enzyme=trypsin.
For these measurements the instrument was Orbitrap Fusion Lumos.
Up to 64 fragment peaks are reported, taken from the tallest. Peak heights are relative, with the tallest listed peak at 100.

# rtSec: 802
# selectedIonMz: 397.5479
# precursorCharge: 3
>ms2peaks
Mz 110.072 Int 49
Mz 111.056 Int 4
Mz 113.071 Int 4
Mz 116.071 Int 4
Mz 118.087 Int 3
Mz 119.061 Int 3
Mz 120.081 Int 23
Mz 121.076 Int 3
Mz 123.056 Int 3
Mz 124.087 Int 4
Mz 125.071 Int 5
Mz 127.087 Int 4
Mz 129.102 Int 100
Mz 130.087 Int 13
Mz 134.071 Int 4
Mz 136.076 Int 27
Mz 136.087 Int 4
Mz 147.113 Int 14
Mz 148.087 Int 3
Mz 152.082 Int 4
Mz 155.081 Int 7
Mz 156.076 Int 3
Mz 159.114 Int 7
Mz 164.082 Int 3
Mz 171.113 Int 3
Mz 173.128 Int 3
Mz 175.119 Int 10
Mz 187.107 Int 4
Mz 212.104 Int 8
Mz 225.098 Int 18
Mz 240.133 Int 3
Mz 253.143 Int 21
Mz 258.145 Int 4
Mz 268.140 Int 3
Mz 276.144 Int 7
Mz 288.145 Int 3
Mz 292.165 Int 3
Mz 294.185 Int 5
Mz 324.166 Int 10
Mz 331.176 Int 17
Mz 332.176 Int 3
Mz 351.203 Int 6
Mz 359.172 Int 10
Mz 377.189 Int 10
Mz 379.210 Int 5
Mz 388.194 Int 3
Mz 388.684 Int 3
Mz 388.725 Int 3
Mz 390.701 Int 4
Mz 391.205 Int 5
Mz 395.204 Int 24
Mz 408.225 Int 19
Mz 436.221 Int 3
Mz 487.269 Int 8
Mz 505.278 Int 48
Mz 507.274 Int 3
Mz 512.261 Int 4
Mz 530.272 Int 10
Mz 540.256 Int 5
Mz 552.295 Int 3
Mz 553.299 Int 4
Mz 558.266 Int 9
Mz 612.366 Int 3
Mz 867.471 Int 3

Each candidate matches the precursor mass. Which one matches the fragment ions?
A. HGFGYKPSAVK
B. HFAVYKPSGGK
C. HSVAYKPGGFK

(C)
b and y ions that find a matching peak: 2 for A, 1 for B and 11 for C.

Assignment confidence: very high, 99%
Assignments: 129.102 (y1-H2O), 110.072 (imm H), 505.278 (y5), 136.076 (imm Y), 395.204 (b4), 120.081 (imm F), 253.143 (y5++), 408.225 (y4), 225.098 (b2), 147.113 (y1), 130.087 (y1-NH3), 377.189 (b4-H2O), 324.166 (b3), 530.272 (a5), 359.172 (internal-PGGF), 558.266 (b5), 212.104 (internal-PGG), 155.081 (internal-PG), 159.114 (internal-SV-CO), 351.203 (y3), 540.256 (b5-H2O), 294.185 (y2), 258.145 (internal-SVA), 187.107 (internal-SV), 127.087 (internal-PG-CO), 867.471 (y8), 292.165 (internal-YK), 240.133 (internal-SVA-H2O), 171.113 (internal-VA)